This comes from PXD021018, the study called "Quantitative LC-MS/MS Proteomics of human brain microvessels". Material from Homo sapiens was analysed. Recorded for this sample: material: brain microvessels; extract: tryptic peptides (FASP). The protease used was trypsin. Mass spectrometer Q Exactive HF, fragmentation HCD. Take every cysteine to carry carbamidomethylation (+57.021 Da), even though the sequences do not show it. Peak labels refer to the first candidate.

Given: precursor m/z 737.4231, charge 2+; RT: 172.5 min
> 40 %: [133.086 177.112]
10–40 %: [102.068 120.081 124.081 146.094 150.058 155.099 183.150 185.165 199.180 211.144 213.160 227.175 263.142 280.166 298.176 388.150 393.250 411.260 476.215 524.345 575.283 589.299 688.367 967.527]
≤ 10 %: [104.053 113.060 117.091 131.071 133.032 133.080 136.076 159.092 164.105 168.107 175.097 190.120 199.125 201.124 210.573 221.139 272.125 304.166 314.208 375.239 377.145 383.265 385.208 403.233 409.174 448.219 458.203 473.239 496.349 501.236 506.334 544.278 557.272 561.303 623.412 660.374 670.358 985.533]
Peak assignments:
| m/z | ion |
|---|---|
| 104.053 | Imm-M |
| 120.081 | Imm-F |
| 150.058 | y1 |
| 185.165 | a2 |
| 213.160 | b2 |
| 263.142 | y2 |
| 280.166 | int PIS-18 |
| 298.176 | int PIS |
| 304.166 | int FGV |
| 314.208 | int ISI |
| 377.145 | int GDFG |
| 385.208 | b4 |
| 411.260 | int PISI |
| 524.345 | int PISIL |
| 561.303 | a6 |
| 589.299 | b6 |
| 660.374 | a7 |
| 670.358 | b7-18 |
| 688.367 | b7 |
| 967.527 | b10-18 |
| 985.533 | b10 |
Best candidate: VIGDFGVPISILIM (prob. 99%)
Chemical formula: C70H116N14O18S; Calculated mass: 1472.8313 Da; Cleavages seen: 7 of 13; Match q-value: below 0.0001; Precursor neutral mass: 1472.832 Da; Termini: one end was not made by the enzyme